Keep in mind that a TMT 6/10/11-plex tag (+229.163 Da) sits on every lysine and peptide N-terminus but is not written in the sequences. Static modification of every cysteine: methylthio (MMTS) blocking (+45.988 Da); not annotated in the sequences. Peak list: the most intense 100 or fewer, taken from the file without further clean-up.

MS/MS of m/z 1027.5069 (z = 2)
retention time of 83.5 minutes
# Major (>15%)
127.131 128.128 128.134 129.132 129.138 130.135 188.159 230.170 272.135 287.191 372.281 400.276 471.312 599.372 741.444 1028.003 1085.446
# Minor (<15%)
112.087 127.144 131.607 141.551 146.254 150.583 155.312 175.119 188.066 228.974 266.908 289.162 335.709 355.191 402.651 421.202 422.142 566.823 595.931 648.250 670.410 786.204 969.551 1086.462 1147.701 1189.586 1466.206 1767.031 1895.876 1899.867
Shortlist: {"GIAQAALDCAVNYAENR": "99%"}
Modified residues: only the fixed ones | Error: +3.3 ppm | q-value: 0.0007 | Protein: Short-chain specific acyl-CoA dehydrogenase, mitochondrial (ACADS, A0A5F9C8K0) | Position in protein: 480-496 | Taxon: Oryctolagus cuniculus | Peptide ends: one end was not made by the enzyme | Order not shown by the fragments: L7-D8, C9-A10, V11-E15
Fragment ions: 175.119 (y1); 289.162 (y2); 1085.446 (y9); 287.191 (b1); 400.276 (b2); 471.312 (b3); 599.372 (b4); 670.410 (b5); 741.444 (b6); 969.551 (b8); 1189.586 (b10); 272.135 (y2-NH3); 372.281 (a2); 112.087 (Imm-R-NH3); 230.170 (cleaved tag); 127.131 (reporter ion); 128.128 (reporter ion); 128.134 (reporter ion); 129.132 (reporter ion); 129.138 (reporter ion); 130.135 (reporter ion)

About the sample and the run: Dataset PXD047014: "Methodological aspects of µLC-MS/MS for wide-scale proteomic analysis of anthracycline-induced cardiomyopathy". Organism(s): Oryctolagus cuniculus. Conditions of this sample: strain: New Zealand White; material: left ventricular myocardium; tmt channels: daunorubicin-treated and saline control, 3 animals each. The peptides come from proteins digested with trypsin. MS instrument: Q Exactive | fragmentation: HCD.